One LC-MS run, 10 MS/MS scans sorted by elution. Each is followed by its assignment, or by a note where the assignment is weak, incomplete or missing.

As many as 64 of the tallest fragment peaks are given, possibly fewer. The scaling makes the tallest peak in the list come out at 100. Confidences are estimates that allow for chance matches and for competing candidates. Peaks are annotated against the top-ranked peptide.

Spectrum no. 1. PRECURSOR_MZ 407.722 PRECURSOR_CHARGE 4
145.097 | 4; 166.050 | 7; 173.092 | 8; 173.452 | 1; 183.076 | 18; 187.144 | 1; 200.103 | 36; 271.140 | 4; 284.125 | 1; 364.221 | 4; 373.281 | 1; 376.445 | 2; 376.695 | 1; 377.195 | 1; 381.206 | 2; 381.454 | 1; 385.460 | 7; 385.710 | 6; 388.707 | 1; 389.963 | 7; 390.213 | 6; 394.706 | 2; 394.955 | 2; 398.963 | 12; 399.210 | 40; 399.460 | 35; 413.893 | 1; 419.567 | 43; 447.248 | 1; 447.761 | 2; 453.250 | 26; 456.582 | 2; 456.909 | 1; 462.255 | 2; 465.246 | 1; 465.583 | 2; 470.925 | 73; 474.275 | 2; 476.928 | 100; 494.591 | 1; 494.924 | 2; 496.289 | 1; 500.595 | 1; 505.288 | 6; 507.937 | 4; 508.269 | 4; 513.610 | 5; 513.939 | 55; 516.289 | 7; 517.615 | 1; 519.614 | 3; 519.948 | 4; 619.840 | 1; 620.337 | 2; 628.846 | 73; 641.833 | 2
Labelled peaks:
- y3 +LLK, 373.281
- y3^2, 187.144
- y7^2, 447.761
- y8^2 +H, 516.289
- y10^2 +PQ, 628.846
- y10^3, 419.567
- y11^3 +T, 453.250
- y12^3 +A, 476.928
- y13^3 +Q, 519.614
- y13^4, 389.963
- b2 +AQ, 200.103
- b3 +A, 271.140
- b13^3, 494.591
- y10-NH3^2, 620.337
- b2-NH3, 183.076
- int AT-CO, 145.097
- int AT, 173.092
- y13^4 13C, 390.213
- b13^3 13C, 494.924
- y13^3 13C, 519.948
Matches:
1. AQATPQHQQQHLLK, probability 99%
PTMs: none | Species: Mus musculus | Cleavage: one end was not made by the enzyme

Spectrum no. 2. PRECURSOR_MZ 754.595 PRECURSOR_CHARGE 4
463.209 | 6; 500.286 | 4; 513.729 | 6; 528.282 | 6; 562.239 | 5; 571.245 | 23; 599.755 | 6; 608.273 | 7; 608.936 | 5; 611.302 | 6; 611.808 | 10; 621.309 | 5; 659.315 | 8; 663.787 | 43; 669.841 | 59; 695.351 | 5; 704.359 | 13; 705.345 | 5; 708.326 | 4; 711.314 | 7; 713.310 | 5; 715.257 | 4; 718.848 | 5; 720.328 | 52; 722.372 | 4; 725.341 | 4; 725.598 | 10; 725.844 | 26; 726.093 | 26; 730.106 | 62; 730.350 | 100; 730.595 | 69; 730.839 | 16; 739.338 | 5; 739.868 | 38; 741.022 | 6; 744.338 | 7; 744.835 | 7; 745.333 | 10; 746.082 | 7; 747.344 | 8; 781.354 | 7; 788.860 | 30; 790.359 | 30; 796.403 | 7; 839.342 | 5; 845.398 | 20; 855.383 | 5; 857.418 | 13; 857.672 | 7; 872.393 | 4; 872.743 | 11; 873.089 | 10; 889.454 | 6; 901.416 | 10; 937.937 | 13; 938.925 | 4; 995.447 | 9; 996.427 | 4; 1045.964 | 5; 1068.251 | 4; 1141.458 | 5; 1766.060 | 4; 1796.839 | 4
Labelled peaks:
- y5, 500.286
- y10^2, 528.282
- y12^2 +GE, 621.309
- y13^2 +P, 669.841
- y15^2 +AS[Phospho], 788.860
- y16^2 +L, 845.398
- y18^2 +GQ, 937.937
- y19^2 +D, 995.447
- y20^2 +T, 1045.964
- b9^2, 463.209
- b10^2 +T, 513.729
- b11^2 +D, 571.245
- b12^2 +G, 599.755
- b13^2 +Q, 663.787
- b14^2 +L, 720.328
- b16^2 +AS[Phospho], 839.342
- y14-H3PO4^2, 704.359
- y14-H2O^2, 744.338
- y14-NH3^2, 744.835
- y15-H3PO4^2, 739.868
- y16-H3PO4^2, 796.403
- b11-H2O^2, 562.239
- b14-H2O^2, 711.314
- b15-NH3^2, 747.344
- b16-H3PO4^2, 790.359
- precursor-H3PO4^4, 730.106
- y14-NH3^2 13C, 745.333
Matches:
1. GEEHRASSATDGQLAS[Phospho]PGENGEVRPGQAK, probability 90%
PTMs: phosphorylation on S16 | Species: Mus musculus

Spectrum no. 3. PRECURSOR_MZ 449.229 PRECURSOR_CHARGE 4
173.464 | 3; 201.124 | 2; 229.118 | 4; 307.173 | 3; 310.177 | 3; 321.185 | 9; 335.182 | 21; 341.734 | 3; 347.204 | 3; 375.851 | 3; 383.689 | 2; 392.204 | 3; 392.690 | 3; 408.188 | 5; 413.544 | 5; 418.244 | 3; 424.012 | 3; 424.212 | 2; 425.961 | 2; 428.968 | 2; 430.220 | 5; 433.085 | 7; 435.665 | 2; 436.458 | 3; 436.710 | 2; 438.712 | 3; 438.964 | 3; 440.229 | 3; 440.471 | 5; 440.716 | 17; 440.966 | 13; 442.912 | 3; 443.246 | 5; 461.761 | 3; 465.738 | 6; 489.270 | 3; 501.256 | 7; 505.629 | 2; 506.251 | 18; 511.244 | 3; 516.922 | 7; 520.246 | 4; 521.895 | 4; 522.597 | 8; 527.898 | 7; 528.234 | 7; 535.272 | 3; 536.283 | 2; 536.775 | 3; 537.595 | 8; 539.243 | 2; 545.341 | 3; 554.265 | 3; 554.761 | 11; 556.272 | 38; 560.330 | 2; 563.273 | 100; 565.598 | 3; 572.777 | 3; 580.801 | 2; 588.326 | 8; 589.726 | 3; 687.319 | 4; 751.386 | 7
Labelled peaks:
- y3 +DRK, 418.244
- y6^2 +N[Deamidated]NH, 392.690
- y8^2 +NL, 506.251
- y9^2 +N, 563.273
- y9^3, 375.851
- y10^3 +L, 413.544
- y13^3 +VNN, 522.597
- b2 +VE, 229.118
- b5 +VNN, 556.272
- y7-H2O^2, 440.229
- y7-NH3^2, 440.716
- y9-H2O^2, 554.265
- y9-NH3^2, 554.761
- b3-H2O, 310.177
- b5-NH3, 539.243
- a2, 201.124
Matches:
1. VEVNNLNNLN[Deamidated]NHDRK, probability 25%
2. VEVNNLNNLNN[Deamidated]HDRK, probability 15%

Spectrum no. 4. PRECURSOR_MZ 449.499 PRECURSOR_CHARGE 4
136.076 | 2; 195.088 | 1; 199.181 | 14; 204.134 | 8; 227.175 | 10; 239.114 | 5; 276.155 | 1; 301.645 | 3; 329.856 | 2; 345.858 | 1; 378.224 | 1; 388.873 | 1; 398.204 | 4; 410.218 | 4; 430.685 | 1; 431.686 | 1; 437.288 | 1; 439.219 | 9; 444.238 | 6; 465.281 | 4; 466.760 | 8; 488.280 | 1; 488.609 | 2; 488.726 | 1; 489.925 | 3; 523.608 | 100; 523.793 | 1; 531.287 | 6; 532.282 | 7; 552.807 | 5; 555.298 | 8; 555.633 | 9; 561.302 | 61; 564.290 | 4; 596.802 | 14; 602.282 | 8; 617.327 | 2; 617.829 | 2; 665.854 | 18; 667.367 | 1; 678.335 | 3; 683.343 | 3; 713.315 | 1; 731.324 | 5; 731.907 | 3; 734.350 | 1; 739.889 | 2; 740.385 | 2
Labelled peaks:
- y2 +GK, 204.134
- y9^2, 552.807
- y10^2 +E, 617.327
- y11^2 +P, 665.854
- y11^3, 444.238
- y12^3 +H, 489.925
- y13^3 +T, 523.608
- y14^3 +L, 561.302
- b2 +IL, 227.175
- b4 +TH, 465.281
- b12^2, 731.907
- b13^3 +E, 531.287
- a2, 199.181
- a4, 437.288
- int TH, 239.114
- imm. Y, 136.076
- y10^2 13C, 617.829
Matches:
1. ILTHPELRPLYEEGK, probability 99%
PTMs: none | Species: Mus musculus | Cleavage: one end was not made by the enzyme

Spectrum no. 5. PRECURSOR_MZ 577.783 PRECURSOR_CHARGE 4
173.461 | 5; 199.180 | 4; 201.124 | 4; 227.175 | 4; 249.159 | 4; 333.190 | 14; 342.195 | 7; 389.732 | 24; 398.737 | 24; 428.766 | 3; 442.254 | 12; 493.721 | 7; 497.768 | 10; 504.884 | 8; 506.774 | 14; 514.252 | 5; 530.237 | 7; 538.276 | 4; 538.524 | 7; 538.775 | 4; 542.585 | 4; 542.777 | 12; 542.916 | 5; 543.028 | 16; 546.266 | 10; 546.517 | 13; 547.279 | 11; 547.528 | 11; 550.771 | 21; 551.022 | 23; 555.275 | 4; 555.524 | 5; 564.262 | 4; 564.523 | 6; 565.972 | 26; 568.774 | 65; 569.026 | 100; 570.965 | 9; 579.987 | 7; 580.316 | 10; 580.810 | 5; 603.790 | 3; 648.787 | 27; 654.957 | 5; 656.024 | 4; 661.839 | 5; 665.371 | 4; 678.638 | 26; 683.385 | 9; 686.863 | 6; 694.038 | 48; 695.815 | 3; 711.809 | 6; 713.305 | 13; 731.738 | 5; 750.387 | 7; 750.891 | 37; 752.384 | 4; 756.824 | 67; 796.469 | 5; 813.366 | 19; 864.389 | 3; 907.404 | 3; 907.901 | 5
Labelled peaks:
- y6, 683.385
- y6^2, 342.195
- y7 +L, 796.469
- y7^2, 398.737
- y8^2 +S, 442.254
- y9^2 +E, 506.774
- b12^2, 648.787
- b13^2 +E, 713.305
- b14^2 +S, 756.824
- b15^2 +L, 813.366
- y9-H2O^2, 497.768
- y10-H2O^2, 555.275
Matches:
1. HISQISVADDDDESLLGHLMI, probability 35%

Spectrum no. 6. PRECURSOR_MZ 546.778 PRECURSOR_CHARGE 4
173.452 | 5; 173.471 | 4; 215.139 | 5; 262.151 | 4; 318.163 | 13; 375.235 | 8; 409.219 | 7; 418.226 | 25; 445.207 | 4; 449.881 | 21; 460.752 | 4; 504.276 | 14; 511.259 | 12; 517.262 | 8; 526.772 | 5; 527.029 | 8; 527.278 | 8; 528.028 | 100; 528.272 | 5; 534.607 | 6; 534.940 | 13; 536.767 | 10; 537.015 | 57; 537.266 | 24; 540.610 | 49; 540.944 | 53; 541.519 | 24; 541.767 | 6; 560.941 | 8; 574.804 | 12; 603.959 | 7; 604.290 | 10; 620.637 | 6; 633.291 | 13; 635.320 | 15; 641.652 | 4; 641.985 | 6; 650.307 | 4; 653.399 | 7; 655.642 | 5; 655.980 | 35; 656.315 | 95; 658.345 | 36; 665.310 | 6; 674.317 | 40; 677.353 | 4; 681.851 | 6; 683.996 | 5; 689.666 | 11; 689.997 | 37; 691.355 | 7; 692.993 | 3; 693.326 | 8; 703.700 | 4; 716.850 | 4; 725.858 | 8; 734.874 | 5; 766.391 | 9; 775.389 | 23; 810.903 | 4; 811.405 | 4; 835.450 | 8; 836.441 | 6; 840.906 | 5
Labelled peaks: nothing assigned
Matches: no peptide assigned

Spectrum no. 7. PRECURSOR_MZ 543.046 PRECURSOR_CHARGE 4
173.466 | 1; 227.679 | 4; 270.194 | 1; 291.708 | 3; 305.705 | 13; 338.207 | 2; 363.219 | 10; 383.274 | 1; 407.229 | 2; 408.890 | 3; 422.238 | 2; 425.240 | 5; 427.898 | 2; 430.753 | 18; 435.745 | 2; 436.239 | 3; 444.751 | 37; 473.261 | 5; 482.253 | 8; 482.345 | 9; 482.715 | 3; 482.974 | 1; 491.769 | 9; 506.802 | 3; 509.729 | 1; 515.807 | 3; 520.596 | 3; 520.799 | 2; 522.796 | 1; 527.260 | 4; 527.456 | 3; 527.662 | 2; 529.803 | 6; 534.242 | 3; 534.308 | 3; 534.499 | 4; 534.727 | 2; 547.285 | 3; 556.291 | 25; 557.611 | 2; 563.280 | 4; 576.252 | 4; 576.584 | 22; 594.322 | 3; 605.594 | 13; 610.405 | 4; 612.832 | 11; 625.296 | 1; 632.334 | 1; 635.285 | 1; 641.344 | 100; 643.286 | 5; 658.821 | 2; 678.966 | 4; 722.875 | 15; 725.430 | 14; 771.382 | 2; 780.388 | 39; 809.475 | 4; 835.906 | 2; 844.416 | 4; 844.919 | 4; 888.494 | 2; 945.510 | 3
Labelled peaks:
- y9^2, 491.769
- y10^2 +E, 556.291
- y11^2 +L, 612.832
- y11^3, 408.890
- y12^2 +G, 641.344
- y12^3, 427.898
- y13^2 +Y, 722.875
- y13^3, 482.253
- y14^2 +D, 780.388
- y14^3, 520.596
- y15^2 +Q, 844.416
- y15^3, 563.280
- b2 +IR, 270.194
- b3 +L, 383.274
- b4 +V, 482.345
- b5 +Q, 610.405
- b5^2, 305.705
- b6 +D, 725.430
- b6^2, 363.219
- b7 +Y, 888.494
- b7^2, 444.751
- b8 +G, 945.510
- b8^2, 473.261
- b9^2 +L, 529.803
- b10^2 +E, 594.322
- y10-H2O^2, 547.285
- y12-H2O^2, 632.334
- y14-H2O^2, 771.382
- y15-NH3^2, 835.906
- b7-H2O^2, 435.745
- b7-NH3^2, 436.239
- b9-H2O^2, 520.799
- y15^2 13C, 844.919
Matches:
1. IRLVQDYGLESEVAQHLAK, probability 99%
PTMs: none | Species: Mus musculus | Cleavage: one end was not made by the enzyme

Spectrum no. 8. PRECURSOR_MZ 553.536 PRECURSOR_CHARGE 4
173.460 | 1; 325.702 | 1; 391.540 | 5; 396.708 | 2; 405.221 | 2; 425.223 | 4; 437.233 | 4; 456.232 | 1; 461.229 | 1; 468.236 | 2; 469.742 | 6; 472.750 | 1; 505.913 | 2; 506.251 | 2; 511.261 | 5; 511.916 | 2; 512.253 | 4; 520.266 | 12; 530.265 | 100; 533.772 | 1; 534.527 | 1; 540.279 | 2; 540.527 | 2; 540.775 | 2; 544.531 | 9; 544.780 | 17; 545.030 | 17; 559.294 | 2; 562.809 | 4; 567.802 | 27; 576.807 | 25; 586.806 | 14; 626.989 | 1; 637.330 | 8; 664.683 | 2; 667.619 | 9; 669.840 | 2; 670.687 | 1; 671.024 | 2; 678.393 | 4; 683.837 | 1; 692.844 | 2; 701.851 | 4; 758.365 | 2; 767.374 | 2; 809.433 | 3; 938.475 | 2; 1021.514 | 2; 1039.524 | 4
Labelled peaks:
- y7^2, 437.233
- y8^2 +A, 472.750
- y9^2 +N[Deamidated], 530.265
- y10^2 +L, 586.806
- y10^3, 391.540
- y11^2 +T, 637.330
- y11^3, 425.223
- y12^2 +E, 701.851
- y12^3, 468.236
- y13^2 +M, 767.374
- y13^3, 511.916
- y17^3, 670.687
- b6, 678.393
- b7 +M, 809.433
- b7^2, 405.221
- b8 +E, 938.475
- b8^2, 469.742
- b9 +T, 1039.524
- b9^2, 520.266
- b10^2 +L, 576.807
- b12^2 +N[Deamidated]A, 669.840
- y12-H2O^2, 692.844
- y13-H2O^2, 758.365
- b7-NH3^2, 396.708
- b8-NH3^2, 461.229
- b9-H2O, 1021.514
- b9-H2O^2, 511.261
- b10-H2O^2, 567.802
- y17^3 13C, 671.024
Matches:
1. NSLHLLMETLN[Deamidated]ATTPHYVR, probability 90%
PTMs: deamidation on N11 | Species: Mus musculus

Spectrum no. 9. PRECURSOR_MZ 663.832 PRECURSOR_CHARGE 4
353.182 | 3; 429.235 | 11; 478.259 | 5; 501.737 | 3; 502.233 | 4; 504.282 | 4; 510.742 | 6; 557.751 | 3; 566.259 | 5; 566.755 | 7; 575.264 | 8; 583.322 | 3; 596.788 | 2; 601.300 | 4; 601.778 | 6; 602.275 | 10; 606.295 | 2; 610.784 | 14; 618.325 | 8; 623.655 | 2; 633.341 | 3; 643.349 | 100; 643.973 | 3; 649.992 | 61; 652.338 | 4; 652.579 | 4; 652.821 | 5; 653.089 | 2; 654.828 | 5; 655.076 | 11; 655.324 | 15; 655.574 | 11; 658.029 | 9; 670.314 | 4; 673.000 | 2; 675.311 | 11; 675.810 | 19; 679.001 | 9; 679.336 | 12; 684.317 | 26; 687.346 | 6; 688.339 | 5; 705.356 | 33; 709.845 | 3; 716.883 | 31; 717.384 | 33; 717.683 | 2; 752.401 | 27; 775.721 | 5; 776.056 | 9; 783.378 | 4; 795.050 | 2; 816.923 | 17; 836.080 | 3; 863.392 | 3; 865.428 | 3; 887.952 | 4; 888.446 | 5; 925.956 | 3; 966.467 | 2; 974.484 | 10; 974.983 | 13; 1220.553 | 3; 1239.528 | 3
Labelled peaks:
- y11^2, 643.349
- y11^3, 429.235
- y12^2 +F, 716.883
- y12^3, 478.259
- y13^2 +A, 752.401
- y14^2 +E, 816.923
- y15^2 +W[Dioxidation], 925.956
- y16^2 +P, 974.484
- y16^3, 649.992
- y17^3 +S, 679.001
- b4, 504.282
- b5 +N, 618.325
- b6 +S, 705.356
- b6^2, 353.182
- b8^2 +PW[Dioxidation], 510.742
- b9^2 +E, 575.264
- b10 +A, 1220.553
- b10^2, 610.784
- b11^2 +F, 684.317
- b21^3, 836.080
- b5-NH3, 601.300
- b6-H2O, 687.346
- b8-H2O^2, 501.737
- b8-NH3^2, 502.233
- b9-H2O^2, 566.259
- b9-NH3^2, 566.755
- b10-H2O^2, 601.778
- b10-NH3^2, 602.275
- b11-H2O^2, 675.311
- b11-NH3^2, 675.810
- y17^3 13C, 679.336
- y12^2 13C, 717.384
- y16^2 13C, 974.983
Matches:
1. KFDLNSPW[Dioxidation]EAFPAYRQPPESLK, probability 40%

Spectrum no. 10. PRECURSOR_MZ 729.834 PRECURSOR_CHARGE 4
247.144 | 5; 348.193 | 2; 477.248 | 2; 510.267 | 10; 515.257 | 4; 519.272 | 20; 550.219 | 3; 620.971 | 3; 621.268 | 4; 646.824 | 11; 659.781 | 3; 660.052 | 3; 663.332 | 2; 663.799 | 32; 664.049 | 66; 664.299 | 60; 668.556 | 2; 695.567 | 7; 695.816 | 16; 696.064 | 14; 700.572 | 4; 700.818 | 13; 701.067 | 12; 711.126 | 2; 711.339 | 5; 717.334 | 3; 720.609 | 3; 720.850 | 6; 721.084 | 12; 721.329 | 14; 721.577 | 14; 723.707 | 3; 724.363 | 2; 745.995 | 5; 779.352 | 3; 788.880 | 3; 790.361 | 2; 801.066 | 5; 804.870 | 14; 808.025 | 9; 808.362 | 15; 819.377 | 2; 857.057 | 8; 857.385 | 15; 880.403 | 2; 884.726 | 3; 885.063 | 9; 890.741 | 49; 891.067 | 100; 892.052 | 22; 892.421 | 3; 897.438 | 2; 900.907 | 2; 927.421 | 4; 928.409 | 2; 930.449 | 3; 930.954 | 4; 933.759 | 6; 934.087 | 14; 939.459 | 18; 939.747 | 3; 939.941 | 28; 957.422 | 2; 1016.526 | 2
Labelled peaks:
- y4, 550.219
- y5 +A, 621.268
- y15^2, 957.422
- y18^3 +GQH, 745.995
- y20^3 +SV, 808.025
- y21^3 +F, 857.057
- y22^3 +T, 890.741
- y23^3 +F, 939.747
- b2 +VF, 247.144
- b3 +T, 348.193
- b14^2, 804.870
- b4-H2O, 477.248
- y20^3 13C, 808.362
- y21^3 13C, 857.385
- y22^3 13C, 891.067
Matches:
1. VFTFSVGQHNYDRGPIQW[Dioxidation]MAC[Carbamidomethyl]ENK, probability 35%

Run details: Sample origin: Mus musculus. Synaptosomes/microsomes isolated by sucrose-gradient centrifugation, cross-linked with 1 mM DSSO, reduced, alkylated, Lys-C/trypsin digested, SCX fractionated; C18 reversed-phase LC on Orbitrap with CID-MS2-MS3-ETD-MS2 acquisition. The sample: run type: fraction series; strain: C57BL/6; material: hippocampus; extract: synaptosome fraction; treatment: DSSO cross-linking; fraction: SCX fraction 19. Digest: trypsin. The measurements used LTQ Orbitrap Elite as the mass spectrometer and CID for fragmentation.